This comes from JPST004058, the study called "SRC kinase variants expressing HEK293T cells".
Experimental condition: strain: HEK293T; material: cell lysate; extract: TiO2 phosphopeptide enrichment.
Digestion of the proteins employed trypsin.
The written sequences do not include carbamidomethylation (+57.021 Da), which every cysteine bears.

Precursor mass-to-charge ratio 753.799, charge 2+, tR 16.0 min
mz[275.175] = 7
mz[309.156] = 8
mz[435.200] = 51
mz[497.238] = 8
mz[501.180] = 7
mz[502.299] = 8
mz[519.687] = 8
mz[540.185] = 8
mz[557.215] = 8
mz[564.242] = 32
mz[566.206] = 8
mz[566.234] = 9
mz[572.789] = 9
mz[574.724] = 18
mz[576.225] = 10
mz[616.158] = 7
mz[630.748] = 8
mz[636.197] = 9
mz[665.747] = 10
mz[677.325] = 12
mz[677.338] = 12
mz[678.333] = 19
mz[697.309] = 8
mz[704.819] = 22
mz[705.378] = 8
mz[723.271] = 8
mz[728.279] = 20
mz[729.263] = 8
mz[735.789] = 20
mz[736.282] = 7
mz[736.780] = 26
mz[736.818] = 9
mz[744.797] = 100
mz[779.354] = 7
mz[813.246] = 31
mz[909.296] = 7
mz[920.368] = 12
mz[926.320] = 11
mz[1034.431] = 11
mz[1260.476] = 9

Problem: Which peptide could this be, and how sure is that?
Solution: {"QTENNY(ph)LECQK": "95%"}

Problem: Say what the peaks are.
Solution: 275.175 y2; 435.200 y3; 564.242 y4; 566.206 y8-NH3 2+; 574.724 y8 2+; 677.325 y5; 744.797 precursor-H2O 2+; 813.246 b6-NH3; 926.320 b7-NH3

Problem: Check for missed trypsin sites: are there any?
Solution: There are none.

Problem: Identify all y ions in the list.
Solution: y2, y3, y4, y5 and y8.